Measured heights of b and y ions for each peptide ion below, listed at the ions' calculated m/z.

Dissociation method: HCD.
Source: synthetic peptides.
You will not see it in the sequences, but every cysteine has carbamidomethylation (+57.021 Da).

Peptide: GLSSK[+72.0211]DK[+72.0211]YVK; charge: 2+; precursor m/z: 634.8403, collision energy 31
147.113	81	y1
171.113	100	b2
246.181	23	y2
258.145	22	b3
345.177	2	b4
409.245	29	y3
430.722	1	b7(2+)
462.755	29	y6(2+)
506.271	21	y7(2+)
545.293	2	b5
549.787	20	y8(2+)
561.787	1	b9(2+)
606.330	1	y9(2+)
609.361	33	y4
660.320	1	b6
724.388	73	y5
860.436	1	b7
924.504	50	y6
1011.536	53	y7
1023.499	1	b8
1098.568	94	y8
1122.568	1	b9

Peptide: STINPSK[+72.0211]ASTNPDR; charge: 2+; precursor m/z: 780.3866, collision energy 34
175.119	94	y1
189.087	39	b2
290.146	28	y2
302.171	16	b3
387.199	76	y3
501.242	11	y4
572.783	14	y10(2+)
587.291	10	b11(2+)
602.289	13	y5
689.321	39	y6
760.358	69	y7
960.474	27	y8
1047.506	20	y9
1144.559	100	y10
1258.602	28	y11

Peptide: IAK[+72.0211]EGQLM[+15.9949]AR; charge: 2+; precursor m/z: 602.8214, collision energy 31
175.119	29	y1
185.128	40	b2
246.156	18	y2
385.245	49	b3
393.191	31	y3
506.276	16	y4
510.761	48	y8(2+)
514.287	11	b4
546.279	11	y9(2+)
634.334	3	y5
691.356	82	y6
820.398	100	y7
959.487	6	b8
1020.514	67	y8
1091.551	35	y9

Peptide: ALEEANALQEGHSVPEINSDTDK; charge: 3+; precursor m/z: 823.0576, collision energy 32
147.113	17	y1
185.128	89	b2
262.140	11	y2
314.171	21	b3
363.187	12	y3
443.214	19	b4
478.214	9	y4
509.738	23	y9(2+)
559.272	7	y10(2+)
565.246	14	y5
628.294	2	b6
671.318	1	y12(2+)
679.289	21	y6
699.331	8	b7
699.828	2	y13(2+)
764.350	5	y14(2+)
792.373	13	y7
812.415	1	b8
828.379	8	y15(2+)
838.400	1	b16(2+)
884.921	11	y16(2+)
920.440	9	y17(2+)
921.416	9	y8
940.473	7	b9
977.461	31	y18(2+)
1012.980	32	y19(2+)
1018.469	100	y9
1069.516	11	b10
1077.501	12	y20(2+)
1103.517	3	b21(2+)
1117.537	12	y10
1142.022	22	y21(2+)
1204.569	12	y11
1263.596	1	b12
1341.628	3	y12
1398.650	7	y13
1527.692	11	y14
1655.751	1	y15

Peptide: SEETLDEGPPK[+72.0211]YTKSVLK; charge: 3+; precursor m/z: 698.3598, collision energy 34
147.113	52	y1
217.082	100	b2
260.197	33	y2
447.172	12	b4
616.866	30	y10(2+)
645.377	41	y11(2+)
709.898	19	y12(2+)
767.412	20	y13(2+)
823.954	24	y14(2+)
874.477	38	y15(2+)
938.999	30	y16(2+)
1232.725	20	y10
1289.746	26	y11

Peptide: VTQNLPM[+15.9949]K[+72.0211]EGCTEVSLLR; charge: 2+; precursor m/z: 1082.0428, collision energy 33
175.119	69	y1
201.123	19	b2
288.203	30	y2
329.182	30	b3
401.287	26	y3
443.225	100	b4
488.319	88	y4
556.309	92	b5
587.388	51	y5
716.430	30	y6
817.478	43	y7
1034.530	29	y9